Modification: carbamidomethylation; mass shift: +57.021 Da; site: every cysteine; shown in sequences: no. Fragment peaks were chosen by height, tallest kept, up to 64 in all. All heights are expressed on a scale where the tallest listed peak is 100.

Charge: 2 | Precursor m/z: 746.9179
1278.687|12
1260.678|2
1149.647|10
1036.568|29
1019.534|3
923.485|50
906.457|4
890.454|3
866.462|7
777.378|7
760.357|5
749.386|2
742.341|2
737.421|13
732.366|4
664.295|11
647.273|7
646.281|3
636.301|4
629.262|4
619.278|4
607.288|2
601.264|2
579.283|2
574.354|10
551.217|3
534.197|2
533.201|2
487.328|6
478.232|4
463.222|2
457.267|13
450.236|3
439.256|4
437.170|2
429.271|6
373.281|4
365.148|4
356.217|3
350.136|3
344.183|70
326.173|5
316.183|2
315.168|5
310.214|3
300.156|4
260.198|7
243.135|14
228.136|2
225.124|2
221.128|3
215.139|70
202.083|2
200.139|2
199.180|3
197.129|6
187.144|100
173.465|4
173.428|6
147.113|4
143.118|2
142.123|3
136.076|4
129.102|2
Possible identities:
1. TIEIIGEYSNILK - almost certain
PTMs: none
Formula: C68H113N15O22
Intensity explained: 84%
Bond coverage: 11 of 12
Precursor neutral mass: 1491.821 Da
Stretches of unproven order: T1-I2
Fragment assignments:
* 129.102 = y1-H2O
* 136.076 = Y immonium
* 147.113 = y1
* 187.144 = a2
* 197.129 = b2-H2O
* 200.139 = int NI-CO
* 202.083 = int SN
* 215.139 = b2
* 225.124 = int IE-H2O
* 228.136 = int NI
* 243.135 = int IE
* 260.198 = y2
* 300.156 = int IGE
* 315.168 = int SNI
* 316.183 = a3
* 326.173 = b3-H2O
* 344.183 = b3
* 350.136 = int GEY
* 356.217 = int IEI
* 365.148 = int YSN
* 373.281 = y3
* 429.271 = a4
* 437.170 = int GEYS
* 439.256 = b4-H2O
* 457.267 = b4
* 463.222 = int IGEY
* 478.232 = int YSNI
* 487.328 = y4
* 574.354 = y5
* 737.421 = y6
* 866.462 = y7
* 906.457 = y8-NH3
* 923.485 = y8
* 1019.534 = y9-NH3
* 1036.568 = y9
* 1149.647 = y10
* 1260.678 = y11-H2O
* 1278.687 = y11

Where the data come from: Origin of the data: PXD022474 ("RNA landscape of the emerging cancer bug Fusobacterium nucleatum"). The biological source of the sample is Fusobacterium nucleatum subsp. nucleatum ATCC 23726. The sample was digested using trypsin. These are HCD spectra acquired on Orbitrap Fusion.